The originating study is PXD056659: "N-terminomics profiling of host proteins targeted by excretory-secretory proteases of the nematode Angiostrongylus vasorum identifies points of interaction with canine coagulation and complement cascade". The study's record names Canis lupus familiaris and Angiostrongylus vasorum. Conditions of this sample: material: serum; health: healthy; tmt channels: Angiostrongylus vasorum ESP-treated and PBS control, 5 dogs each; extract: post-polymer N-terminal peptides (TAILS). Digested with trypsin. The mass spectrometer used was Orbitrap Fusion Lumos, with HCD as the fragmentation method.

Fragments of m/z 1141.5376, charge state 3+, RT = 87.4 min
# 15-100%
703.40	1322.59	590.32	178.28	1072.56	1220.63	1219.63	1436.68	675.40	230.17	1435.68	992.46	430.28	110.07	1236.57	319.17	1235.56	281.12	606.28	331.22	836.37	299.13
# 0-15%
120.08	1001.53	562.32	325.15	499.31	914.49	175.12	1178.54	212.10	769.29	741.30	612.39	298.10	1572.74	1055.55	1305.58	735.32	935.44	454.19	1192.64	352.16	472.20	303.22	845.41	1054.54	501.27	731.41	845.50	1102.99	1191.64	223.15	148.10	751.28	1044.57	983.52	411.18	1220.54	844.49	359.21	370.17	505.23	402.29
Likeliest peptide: [TMT6plex]-TVC[Carbamidomethyl]LPNSAFPSGTEC[Carbamidomethyl]HISGWGVTETGEGSR
Match confidence: secure, 99%
Chemical formula: C142[13C]4H225N40[15N]O50S2
Theoretical neutral mass: 3421.5870 Da
Mass error: +1.2 ppm
Matched intensity: 83%
Bond coverage: 21 of 29
Fragment matches: [(175.12, "y1"), (319.17, "y3"), (505.23, "y5"), (606.28, "y6"), (735.32, "y7"), (836.37, "y8"), (935.44, "y9"), (992.46, "y10"), (1178.54, "y11"), (1235.56, "y12"), (1322.59, "y13"), (1435.68, "y14"), (1572.74, "y15"), (331.22, "b1"), (430.28, "b2"), (590.32, "b3"), (703.40, "b4"), (914.49, "b6"), (1001.53, "b7"), (1072.56, "b8"), (1219.63, "b9"), (1305.58, "y13-NH3"), (983.52, "b7-H2O"), (1054.54, "b8-H2O"), (303.22, "a1"), (402.29, "a2"), (562.32, "a3"), (675.40, "a4"), (1044.57, "a8"), (1191.64, "a9"), (212.10, "int PN"), (281.12, "int PNS-H2O"), (298.10, "int C[Carbamidomethyl]H"), (299.13, "int PNS"), (370.17, "int PNSA"), (411.18, "int C[Carbamidomethyl]HI"), (472.20, "int PSGTE"), (110.07, "imm H"), (120.08, "imm F"), (230.17, "whole tag"), (1055.55, "b8-H2O 13C"), (1192.64, "a9 13C"), (1220.63, "b9 13C"), (1236.57, "y12 13C"), (1436.68, "y14 13C")]